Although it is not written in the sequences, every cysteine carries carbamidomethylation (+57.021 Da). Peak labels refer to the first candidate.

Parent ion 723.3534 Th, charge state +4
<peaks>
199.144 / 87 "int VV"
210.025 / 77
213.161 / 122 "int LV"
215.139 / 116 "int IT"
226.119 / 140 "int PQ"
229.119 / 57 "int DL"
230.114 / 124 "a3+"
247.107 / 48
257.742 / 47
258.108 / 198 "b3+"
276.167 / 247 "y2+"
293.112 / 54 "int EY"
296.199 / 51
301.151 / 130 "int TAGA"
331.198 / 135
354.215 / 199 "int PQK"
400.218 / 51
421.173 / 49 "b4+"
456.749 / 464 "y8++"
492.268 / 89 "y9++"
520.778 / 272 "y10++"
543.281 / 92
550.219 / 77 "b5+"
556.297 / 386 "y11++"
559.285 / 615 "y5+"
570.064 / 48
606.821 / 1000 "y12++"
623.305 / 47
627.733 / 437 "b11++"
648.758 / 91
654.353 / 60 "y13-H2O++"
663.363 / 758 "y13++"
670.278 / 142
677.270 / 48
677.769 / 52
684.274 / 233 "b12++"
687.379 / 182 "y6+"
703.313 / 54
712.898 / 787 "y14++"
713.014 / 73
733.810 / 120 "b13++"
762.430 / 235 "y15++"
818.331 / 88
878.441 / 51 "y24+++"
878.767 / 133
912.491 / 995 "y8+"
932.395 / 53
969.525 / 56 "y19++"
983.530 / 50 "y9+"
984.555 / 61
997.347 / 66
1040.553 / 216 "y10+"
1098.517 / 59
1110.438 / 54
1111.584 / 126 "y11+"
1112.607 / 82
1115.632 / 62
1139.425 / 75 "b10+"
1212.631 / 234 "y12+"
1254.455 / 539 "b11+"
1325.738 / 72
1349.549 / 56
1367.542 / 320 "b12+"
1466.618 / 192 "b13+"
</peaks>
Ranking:
* AGEYEDCKDADLVVITAGAPQKPGETR (0.99)
Modifications: only the fixed ones; Elemental formula: C122H196N34O45S; Calculated mass: 2889.3815 Da; Mass error: +1.1 ppm; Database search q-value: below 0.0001; Species: Staphylococcus aureus; Measured neutral mass: 2889.384 Da; Order not fixed by the main ion series: A1-E3, D6-K8, D9-A10, P20-Q21, P23-E25, T26-R27

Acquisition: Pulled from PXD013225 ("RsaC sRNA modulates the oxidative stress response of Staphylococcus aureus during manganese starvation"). Sample species: Staphylococcus aureus. Enzymatic digestion was performed using trypsin.